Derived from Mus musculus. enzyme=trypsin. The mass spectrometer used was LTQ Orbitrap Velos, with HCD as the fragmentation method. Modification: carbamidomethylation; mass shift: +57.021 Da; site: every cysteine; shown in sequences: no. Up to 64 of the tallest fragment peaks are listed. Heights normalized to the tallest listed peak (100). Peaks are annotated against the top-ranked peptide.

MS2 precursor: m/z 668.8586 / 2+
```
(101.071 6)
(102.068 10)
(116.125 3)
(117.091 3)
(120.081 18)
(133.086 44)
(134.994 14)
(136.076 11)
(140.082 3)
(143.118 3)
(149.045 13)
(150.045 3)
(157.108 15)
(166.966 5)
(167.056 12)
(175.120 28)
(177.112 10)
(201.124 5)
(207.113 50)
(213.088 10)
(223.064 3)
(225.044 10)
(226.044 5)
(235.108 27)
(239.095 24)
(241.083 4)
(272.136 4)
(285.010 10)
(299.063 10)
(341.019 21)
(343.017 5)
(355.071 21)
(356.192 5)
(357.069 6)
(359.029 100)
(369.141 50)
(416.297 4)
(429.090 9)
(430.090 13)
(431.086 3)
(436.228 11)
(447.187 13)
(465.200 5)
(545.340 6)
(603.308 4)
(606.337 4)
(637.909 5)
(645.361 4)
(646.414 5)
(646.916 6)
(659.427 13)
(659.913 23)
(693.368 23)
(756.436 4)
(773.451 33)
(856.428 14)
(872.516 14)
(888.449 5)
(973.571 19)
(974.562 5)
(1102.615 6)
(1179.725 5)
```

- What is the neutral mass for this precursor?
  Evaluating 2 × (m/z − 1.00728) gives 1335.703 Da.

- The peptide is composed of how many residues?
  11 residues in total.

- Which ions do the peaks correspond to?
  120.081	imm(F)
207.113	a2
235.108	b2
416.297	y3
447.187	b4-H2O
465.200	b4
545.340	y4
756.436	y6-NH3
773.451	y6
872.516	y7
973.571	y8
1102.615	y9

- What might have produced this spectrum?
  SFETVLDEIRK
Estimated probability: 0.99

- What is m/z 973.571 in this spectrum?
  m/z 973.571, ion y8, the last 8 residues (TVLDEIRK), charge 1+.

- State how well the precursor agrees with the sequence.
  -0.6 ppm, based on a calculated m/z of 668.8590.